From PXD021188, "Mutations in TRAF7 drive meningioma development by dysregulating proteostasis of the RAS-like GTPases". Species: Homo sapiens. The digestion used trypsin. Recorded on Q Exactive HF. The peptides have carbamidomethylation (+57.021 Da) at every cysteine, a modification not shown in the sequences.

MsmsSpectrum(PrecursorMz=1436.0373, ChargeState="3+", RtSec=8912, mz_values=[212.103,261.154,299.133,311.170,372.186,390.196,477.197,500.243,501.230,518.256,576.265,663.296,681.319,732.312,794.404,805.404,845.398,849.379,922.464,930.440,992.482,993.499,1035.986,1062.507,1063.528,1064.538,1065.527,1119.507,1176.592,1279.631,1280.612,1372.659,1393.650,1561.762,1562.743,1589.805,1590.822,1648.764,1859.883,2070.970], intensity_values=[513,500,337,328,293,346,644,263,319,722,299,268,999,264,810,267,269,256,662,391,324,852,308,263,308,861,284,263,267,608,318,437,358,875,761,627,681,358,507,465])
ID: WSPTYDVSSILTSIQSLLDEPNPNSPANSQAAQLYQENK
Match probability: 0.90
Bonds covered: 15 of 38
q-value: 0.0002
Peak identities: 261.154 [y2], 390.196 [y3], 518.256 [y4], 681.319 [y5], 794.404 [y6], 922.464 [y7], 993.499 [y8], 1064.538 [y9], 1279.631 [y11], 1393.650 [y12], 1561.762 [y14], 1648.764 [y15], 1859.883 [y17], 930.440 [y17++], 2070.970 [y19], 1035.986 [y19++], 849.379 [b7], 372.186 [y3-H2O], 500.243 [y4-H2O], 501.230 [y4-NH3], 732.312 [b6-H2O], 212.103 [PN internal], 299.133 [PNS internal], 477.197 [PTYD internal], 576.265 [PTYDV internal], 663.296 [PTYDVS internal]